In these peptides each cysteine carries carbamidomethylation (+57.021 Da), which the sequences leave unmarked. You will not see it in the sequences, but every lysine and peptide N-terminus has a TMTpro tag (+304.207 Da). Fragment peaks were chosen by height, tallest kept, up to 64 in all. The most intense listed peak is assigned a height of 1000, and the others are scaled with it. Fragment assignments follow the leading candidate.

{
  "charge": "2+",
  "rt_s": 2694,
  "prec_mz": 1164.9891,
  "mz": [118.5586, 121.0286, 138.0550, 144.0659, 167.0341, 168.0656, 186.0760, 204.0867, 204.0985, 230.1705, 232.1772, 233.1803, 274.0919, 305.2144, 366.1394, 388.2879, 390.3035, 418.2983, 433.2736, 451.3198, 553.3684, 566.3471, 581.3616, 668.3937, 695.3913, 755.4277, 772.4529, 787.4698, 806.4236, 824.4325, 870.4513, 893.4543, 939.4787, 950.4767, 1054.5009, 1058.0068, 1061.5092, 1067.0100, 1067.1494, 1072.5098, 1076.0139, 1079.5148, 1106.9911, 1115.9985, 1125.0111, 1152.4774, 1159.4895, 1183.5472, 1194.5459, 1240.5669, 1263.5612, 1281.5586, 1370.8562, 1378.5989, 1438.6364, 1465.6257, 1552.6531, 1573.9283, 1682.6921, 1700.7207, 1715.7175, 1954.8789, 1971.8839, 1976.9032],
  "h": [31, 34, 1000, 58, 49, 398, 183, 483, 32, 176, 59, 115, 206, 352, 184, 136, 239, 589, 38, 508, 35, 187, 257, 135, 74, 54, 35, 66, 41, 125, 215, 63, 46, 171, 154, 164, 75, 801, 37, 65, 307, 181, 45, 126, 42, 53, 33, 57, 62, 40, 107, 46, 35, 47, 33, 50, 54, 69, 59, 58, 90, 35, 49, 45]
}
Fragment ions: y1 +K 451.32, y2 +D 566.35, y3 +E 695.39, y4 +E 824.43, b1 +I 418.30, b2 +Y 581.36, b3 +S 668.39, b4 +S 755.43, b5 +D 870.45, b7 +S[Phospho]D 1152.48, y4-H2O 806.42, y5-H3PO4 893.45, y6-H3PO4 950.48, y7-H3PO4 1079.51, y7-H2O 1159.49, y8-H3PO4 1194.55, b6-H3PO4 939.48, b7-H3PO4 1054.50, b8-H3PO4 1183.55, b9-H3PO4 1240.57, a1 390.30, a2 553.37, prec-H3PO4++ 1116.00, cleaved tag 305.21
Peptide matches:
- IYSSDS[Phospho]DEGS[Phospho]EEDK | 98%
Mods: phosphorylation on S6 and phosphorylation on S10; Precursor mass error: +2.4 ppm; Bonds covered: 10 of 13; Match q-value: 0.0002; From protein: RNA polymerase-associated protein LEO1 (LEO1, Q8WVC0); Protein positions: 605-618; Protein's organism: Homo sapiens; Measured neutral mass: 2327.964 Da

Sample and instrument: Taxon: Homo sapiens. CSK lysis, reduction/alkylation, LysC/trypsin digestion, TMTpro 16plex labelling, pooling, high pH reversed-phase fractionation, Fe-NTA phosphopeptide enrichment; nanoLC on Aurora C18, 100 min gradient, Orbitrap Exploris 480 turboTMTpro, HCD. Sample conditions: strain: HEC-50B; material: cells; time: 12 days culture; extract: phosphopeptides (Fe-NTA enrichment); mixed conditions: wild type and MAPK14 knockout, 2D monolayer and 3D spheroid; fraction: 4. The enzyme used for digestion was trypsin. Instrument: Orbitrap Exploris 480 (fragmentation by HCD).